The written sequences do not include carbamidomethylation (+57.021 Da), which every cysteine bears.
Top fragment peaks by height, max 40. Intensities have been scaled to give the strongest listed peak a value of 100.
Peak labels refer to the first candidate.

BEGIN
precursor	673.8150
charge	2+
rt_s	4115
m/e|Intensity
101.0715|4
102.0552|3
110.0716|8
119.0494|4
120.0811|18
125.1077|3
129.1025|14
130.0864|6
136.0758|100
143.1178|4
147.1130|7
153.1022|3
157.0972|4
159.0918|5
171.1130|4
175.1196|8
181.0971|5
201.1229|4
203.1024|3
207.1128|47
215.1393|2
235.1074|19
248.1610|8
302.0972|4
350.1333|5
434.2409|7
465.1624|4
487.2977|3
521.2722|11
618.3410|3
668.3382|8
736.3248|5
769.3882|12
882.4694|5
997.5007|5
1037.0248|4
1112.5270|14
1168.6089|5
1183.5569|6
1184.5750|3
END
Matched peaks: 120.0811 [F immonium], 129.1025 [y1-H2O], 130.0864 [y1-NH3], 136.0758 [Y immonium], 147.1130 [y1], 159.0918 [W immonium], 207.1128 [a2], 215.1393 [int(LT)], 235.1074 [b2], 248.1610 [y2], 302.0972 [int(ADD)], 350.1333 [b3], 434.2409 [y3], 465.1624 [b4], 521.2722 [y4], 668.3382 [y5], 769.3882 [y6], 882.4694 [y7], 997.5007 [y8], 1112.5270 [y9], 1183.5569 [y10]
ID: YADDLTFSWTK
Probability: 0.99
Molecular formula: C63H87N13O20
Explained intensity: 79%
Cleavages seen: 10 of 10
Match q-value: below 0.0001
Observed mass: 1345.615 Da
Order not shown by the fragments: none

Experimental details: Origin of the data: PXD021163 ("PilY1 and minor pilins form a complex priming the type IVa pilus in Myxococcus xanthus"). The sample derives from Myxococcus xanthus DK 1622. The sample: strain: DK1622 derivative. Digestion protease: trypsin. Instrument for these spectra: Q Exactive.